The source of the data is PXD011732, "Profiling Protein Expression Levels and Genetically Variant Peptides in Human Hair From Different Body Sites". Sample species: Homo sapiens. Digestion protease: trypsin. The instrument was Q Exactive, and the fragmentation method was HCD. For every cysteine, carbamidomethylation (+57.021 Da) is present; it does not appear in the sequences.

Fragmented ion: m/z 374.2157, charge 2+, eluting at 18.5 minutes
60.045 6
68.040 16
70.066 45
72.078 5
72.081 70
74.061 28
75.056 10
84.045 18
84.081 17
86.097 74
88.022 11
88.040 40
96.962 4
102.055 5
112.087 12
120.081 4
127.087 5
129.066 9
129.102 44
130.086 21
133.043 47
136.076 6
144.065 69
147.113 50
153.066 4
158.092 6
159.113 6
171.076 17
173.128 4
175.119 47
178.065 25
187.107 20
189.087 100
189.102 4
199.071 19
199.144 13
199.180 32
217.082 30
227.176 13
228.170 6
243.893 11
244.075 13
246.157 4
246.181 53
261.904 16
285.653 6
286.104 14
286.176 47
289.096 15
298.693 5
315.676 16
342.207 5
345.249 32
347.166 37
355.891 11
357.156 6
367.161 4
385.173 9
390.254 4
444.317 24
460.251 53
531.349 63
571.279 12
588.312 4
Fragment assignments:
y1: 147.113
y2: 246.181
y3: 345.249
y4: 444.317
y5: 531.349
b2: 217.082
y1-H2O: 129.102
y1-NH3: 130.086
y2-H2O: 228.170
b2-H2O: 199.071
b3-H2O: 286.104
b4-H2O: 385.173
a1: 88.040
a2: 189.087
int SVV: 286.176
imm S: 60.045
imm V: 72.081
imm T: 74.061
imm K-NH3: 84.081
Call: DTSVVVK
Chance of being right: 0.99
Modifications: none; Calculated monoisotopic mass: 746.4174 Da; Precursor error: -0.8 ppm; Bond coverage: 5 of 6; Precursor neutral mass: 746.417 Da